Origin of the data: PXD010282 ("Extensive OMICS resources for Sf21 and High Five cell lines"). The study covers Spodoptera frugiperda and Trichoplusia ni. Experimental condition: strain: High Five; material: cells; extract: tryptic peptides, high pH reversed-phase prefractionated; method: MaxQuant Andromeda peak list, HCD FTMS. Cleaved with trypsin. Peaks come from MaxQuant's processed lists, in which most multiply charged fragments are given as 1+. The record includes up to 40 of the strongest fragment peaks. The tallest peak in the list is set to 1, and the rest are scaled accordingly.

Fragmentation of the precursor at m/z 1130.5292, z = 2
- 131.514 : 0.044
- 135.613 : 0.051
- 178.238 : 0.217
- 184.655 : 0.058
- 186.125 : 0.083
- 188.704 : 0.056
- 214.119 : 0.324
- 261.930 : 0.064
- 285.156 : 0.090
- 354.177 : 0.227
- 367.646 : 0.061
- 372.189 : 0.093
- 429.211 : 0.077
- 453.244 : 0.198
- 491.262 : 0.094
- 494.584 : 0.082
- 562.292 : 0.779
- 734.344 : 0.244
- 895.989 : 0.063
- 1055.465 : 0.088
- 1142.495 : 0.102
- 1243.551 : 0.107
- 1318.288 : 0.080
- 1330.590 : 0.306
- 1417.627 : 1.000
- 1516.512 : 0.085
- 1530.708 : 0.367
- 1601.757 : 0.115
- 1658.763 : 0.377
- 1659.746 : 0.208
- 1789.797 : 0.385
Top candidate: NVASVMGALSSTSSSFGN(+0.98)AAASSR - confident, 98%
Formula: C91H150N28O37S
Theoretical neutral mass: 2259.0437 Da
Mass error: +0.0 ppm
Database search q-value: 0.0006
Organism: Trichoplusia ni
Measured neutral mass: 2259.044 Da
Fragment assignments:
- a2, 186.125
- b2, 214.119
- b3, 285.156
- b4-18, 354.177
- b4, 372.189
- b5-18, 453.244
- y5, 491.262
- y6, 562.292
- y8, 734.344
- y11, 1055.465
- y12, 1142.495
- y13, 1243.551
- y14, 1330.590
- y15, 1417.627
- y16, 1530.708
- y17, 1601.757
- y18, 1658.763
- y19, 1789.797